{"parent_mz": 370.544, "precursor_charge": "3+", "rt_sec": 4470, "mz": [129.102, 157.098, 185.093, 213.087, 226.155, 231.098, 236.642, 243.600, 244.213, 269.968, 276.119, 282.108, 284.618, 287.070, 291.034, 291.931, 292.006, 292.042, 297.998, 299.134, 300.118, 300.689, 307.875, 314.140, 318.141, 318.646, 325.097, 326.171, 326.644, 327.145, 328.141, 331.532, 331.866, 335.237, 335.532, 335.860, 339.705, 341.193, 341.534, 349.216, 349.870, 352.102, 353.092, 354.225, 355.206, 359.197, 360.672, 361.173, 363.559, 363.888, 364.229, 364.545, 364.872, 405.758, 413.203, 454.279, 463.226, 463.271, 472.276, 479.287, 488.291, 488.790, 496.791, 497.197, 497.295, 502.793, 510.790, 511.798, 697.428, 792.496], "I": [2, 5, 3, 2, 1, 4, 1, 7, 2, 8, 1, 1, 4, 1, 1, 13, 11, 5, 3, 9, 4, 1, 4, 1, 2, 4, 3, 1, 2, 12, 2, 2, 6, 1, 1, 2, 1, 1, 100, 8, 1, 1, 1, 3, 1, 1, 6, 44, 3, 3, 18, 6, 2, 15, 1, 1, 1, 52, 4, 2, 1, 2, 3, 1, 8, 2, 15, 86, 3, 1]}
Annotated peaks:
341.53: y9³⁺
511.80: y9²⁺
463.27: y8²⁺
405.76: y7²⁺
349.22: y6²⁺
364.55: precursor-H2O³⁺
157.10: a2
231.10: y2
300.12: b3
472.28: y4
185.09: b2
697.43: y6
364.87: precursor-NH3³⁺
502.79: y9-H2O²⁺
213.09: y2-H2O
236.64: y4²⁺
326.17: int PDL
792.50: y7-H2O
300.69: y5²⁺
413.20: b4
282.11: b3-H2O
Peptide: SPDLPKLKPD (prob. 0.99)
PTMs: none | Chemical formula: C50H84N12O16 | Monoisotopic mass: 1108.6128 Da | Share of listed intensity explained: 57% | Protein match: Albumin (ALB, P02769) | Protein positions: 133-142 | Protein's organism: Bos taurus | Precursor neutral mass: 1108.610 Da

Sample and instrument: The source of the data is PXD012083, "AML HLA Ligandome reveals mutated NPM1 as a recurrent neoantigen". Source organism: Homo sapiens. The sample: material: peripheral blood mononuclear cells; clinical group: acute myeloid leukemia; extract: HLA-bound peptides (immunoprecipitation). There was no protease digestion in this experiment. Fragmentation method: CID.